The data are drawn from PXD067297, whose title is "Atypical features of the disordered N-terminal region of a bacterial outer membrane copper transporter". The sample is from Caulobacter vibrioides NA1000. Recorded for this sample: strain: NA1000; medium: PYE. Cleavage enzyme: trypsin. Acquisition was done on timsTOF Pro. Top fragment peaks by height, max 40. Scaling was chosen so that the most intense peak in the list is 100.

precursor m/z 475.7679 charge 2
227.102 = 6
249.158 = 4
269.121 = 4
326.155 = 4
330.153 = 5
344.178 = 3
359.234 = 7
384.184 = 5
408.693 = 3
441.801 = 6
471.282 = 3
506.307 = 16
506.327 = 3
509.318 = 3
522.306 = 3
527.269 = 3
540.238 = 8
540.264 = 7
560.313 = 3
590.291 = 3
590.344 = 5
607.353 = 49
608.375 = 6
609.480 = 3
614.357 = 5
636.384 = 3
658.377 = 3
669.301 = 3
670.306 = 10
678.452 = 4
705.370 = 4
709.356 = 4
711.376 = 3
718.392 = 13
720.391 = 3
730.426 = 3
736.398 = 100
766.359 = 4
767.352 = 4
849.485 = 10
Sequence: TLETFLAR (prob. 99%)
Theoretical neutral mass: 949.5233 Da; Precursor error: -2.1 ppm; Protein match: Phenylalanine--tRNA ligase alpha subunit (pheS, B8H307); Protein positions: 231-238; Observed mass: 949.521 Da; Peptide ends: one end was not made by the enzyme
Marked peaks: y6 (736.398); y5 (607.353); y4 (506.307); y6-H2O (718.392); y7 (849.485); y3 (359.234); b6 (705.370); b3 (344.178)